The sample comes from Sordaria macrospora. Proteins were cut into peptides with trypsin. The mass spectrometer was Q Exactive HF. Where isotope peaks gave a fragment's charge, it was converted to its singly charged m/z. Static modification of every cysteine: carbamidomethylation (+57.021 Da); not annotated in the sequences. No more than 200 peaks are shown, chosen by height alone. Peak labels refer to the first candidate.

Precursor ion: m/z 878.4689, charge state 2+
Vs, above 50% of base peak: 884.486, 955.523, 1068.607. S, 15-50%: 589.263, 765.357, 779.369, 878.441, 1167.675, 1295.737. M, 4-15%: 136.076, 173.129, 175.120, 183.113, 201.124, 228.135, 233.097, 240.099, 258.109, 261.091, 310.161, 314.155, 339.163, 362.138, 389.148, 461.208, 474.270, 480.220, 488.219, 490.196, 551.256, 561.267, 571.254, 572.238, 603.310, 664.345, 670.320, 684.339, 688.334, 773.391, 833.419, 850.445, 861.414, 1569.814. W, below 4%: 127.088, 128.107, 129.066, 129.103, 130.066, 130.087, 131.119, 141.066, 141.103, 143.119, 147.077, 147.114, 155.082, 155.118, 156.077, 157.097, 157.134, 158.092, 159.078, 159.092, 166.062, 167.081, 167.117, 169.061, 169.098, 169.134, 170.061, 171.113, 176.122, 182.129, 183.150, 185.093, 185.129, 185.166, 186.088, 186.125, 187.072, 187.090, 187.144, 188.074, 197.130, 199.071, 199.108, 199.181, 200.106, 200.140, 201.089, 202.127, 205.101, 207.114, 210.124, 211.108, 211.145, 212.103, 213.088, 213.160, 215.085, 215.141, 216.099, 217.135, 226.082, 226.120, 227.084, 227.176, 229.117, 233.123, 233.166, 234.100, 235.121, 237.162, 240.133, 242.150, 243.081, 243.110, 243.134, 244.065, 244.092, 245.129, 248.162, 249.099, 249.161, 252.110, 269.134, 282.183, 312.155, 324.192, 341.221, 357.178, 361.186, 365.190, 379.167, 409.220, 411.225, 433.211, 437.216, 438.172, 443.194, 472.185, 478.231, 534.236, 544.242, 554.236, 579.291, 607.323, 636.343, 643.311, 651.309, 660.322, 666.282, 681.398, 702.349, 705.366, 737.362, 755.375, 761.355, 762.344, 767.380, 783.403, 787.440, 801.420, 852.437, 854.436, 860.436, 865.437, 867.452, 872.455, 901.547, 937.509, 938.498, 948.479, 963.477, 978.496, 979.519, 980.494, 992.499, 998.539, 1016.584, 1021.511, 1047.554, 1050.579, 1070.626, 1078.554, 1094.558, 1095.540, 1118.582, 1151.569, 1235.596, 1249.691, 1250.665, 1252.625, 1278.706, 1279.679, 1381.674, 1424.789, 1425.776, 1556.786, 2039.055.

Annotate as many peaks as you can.
- 141.103: AP-CO internal
- 143.119: LG-CO internal
- 157.134: LA-CO internal
- 158.092: y1-NH3
- 159.078: GE-CO internal
- 169.061: GE-H2O internal
- 169.098: AP internal
- 171.113: LG internal
- 173.129: a2
- 175.120: y1
- 176.122: y1 M+1
- 183.113: b2-H2O
- 185.129: LA internal
- 185.166: VL-CO internal
- 187.072: GE internal
- 200.140: QV-CO internal
- 201.124: b2
- 202.127: b2 M+1
- 205.101: TM-CO internal
- 213.160: VL internal
- 215.085: TM-H2O internal
- 215.141: IE-CO internal
- 228.135: QV internal
- 233.097: TM internal
- 234.100: TM internal M+1
- 240.099: EQ-H2O internal
- 240.133: APA internal
- 243.081: ME-H2O internal
- 243.134: IE internal
- 258.109: EQ internal
- 261.091: ME internal
- 282.183: LAP internal
- 314.155: b3-H2O
- 341.221: QVL internal
- 357.178: EQV internal
- 361.186: y3
- 362.138: TME internal
- 389.148: MEQ internal
- 411.225: PAIE internal
- 433.211: a4
- 443.194: b4-H2O
- 461.208: b4
- 474.270: y4
- 488.219: MEQV internal
- 490.196: TMEQ internal
- 571.254: b5-H2O
- 572.238: b5-NH3
- 589.263: b5
- 603.310: y5
- 670.320: b6-H2O
- 688.334: b6
- 783.403: b7-H2O
- 787.440: y7
- 801.420: b7
- 867.452: y8-NH3
- 872.455: b8
- 884.486: y8
- 937.509: y9-H2O
- 938.498: y9-NH3
- 955.523: y9
- 1068.607: y10
- 1167.675: y11
- 1278.706: y12-NH3
- 1295.737: y12
- 1424.789: y13

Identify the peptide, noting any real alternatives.
1. VTMEQVLAPAIELGER - very high, 99%

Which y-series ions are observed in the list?
y1, y3, y4, y5, y7, y8, y9, y10, y11, y12 and y13.